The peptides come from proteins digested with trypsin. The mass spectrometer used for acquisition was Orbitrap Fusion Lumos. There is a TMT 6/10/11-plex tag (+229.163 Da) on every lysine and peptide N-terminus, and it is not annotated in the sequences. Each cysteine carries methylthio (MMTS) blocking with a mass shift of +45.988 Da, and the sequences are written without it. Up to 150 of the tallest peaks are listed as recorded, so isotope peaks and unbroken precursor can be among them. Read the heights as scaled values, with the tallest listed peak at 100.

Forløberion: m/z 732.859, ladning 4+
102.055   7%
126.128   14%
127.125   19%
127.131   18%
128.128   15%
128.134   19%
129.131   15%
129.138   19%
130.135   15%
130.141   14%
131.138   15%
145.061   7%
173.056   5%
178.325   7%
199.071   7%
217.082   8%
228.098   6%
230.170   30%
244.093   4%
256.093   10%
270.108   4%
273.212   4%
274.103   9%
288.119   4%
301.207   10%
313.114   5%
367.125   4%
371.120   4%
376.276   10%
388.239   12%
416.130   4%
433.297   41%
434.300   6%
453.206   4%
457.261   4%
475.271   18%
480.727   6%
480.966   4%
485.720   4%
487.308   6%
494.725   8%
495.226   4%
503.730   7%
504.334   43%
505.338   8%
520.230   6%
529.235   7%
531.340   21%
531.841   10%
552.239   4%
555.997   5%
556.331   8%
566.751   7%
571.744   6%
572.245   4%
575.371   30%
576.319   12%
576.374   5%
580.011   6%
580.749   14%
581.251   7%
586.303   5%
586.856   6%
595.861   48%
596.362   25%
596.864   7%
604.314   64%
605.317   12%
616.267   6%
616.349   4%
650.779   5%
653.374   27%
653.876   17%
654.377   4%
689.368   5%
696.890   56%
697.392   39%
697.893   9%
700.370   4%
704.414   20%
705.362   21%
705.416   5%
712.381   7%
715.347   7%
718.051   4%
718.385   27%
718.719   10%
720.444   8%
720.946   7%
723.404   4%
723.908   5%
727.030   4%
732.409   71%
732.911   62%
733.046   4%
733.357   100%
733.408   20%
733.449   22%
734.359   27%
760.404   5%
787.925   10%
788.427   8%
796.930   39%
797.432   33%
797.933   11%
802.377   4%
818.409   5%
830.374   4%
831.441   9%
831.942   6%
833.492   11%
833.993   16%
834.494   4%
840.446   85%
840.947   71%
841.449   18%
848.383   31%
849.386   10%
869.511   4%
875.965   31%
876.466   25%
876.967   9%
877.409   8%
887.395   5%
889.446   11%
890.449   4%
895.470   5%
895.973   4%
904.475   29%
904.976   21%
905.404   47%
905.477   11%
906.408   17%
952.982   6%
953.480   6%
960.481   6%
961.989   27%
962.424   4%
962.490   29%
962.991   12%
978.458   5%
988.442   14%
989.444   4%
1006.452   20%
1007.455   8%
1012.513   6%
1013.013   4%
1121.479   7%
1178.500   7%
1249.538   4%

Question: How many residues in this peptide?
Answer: Residues: 23.

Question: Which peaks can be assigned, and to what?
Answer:
102.055	immonium E
126.128	reporter
127.125	reporter
127.131	reporter
128.128	reporter
128.134	reporter
129.131	reporter
129.138	reporter
130.135	reporter
130.141	reporter
131.138	reporter
145.061	DG-CO internal
173.056	DG internal
199.071	SE-H2O internal
217.082	SE internal
230.170	tag ion
244.093	N[Deamidated]GA internal
256.093	DGT-H2O internal
270.108	ASE-H2O internal
273.212	a1
274.103	DGT internal
288.119	ASE internal
301.207	b1
376.276	y1
388.239	b2
433.297	y2
434.300	y2 13C
457.261	b3-H2O
475.271	b3
487.308	y3-NH3
504.334	y3
505.338	y3 13C
531.340	y6++
531.841	y6++ 13C
575.371	y4
576.319	a4
576.374	y4 13C
586.303	b4-H2O
586.856	y7-H2O++
595.861	y7++
596.362	y7++ 13C
596.864	y7++ 13C2
604.314	b4
605.317	b4 13C
616.349	EKE internal
653.374	y8++
653.876	y8++ 13C
654.377	y8++ 13C2
689.368	SDEK internal
696.890	y9++
697.392	y9++ 13C
697.893	y9++ 13C2
704.414	y5
705.416	y5 13C
715.347	b5-H2O
723.404	y10-H2O++
723.908	y10-H2O++ 13C
787.925	y11-H2O++
788.427	y11-H2O++ 13C
796.930	y11++
797.432	y11++ 13C
797.933	y11++ 13C2
830.374	b6-H2O
831.441	y12-H2O++
831.942	y12-H2O++ 13C
840.446	y12++
840.947	y12++ 13C
841.449	y12++ 13C2
848.383	b6
849.386	b6 13C
875.965	y13++
876.466	y13++ 13C
876.967	y13++ 13C2
877.409	a7
887.395	b7-H2O
895.470	y14-H2O++
895.973	y14-H2O++ 13C
904.475	y14++
904.976	y14++ 13C
905.404	b7
905.477	y14++ 13C2
906.408	b7 13C
952.982	y15-H2O++
953.480	y15-H2O++ 13C
961.989	y15++
962.490	y15++ 13C
962.991	y15++ 13C2
978.458	a8
988.442	b8-H2O
989.444	b8-H2O 13C
1006.452	b8
1007.455	b8 13C
1012.513	y16++
1013.013	y16++ 13C
1121.479	b9
1178.500	b10
1249.538	b11

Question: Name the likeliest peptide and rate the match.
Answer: ASSEEDGTN[Deamidated]GASEASDEKEAAGK
Match confidence: 0.99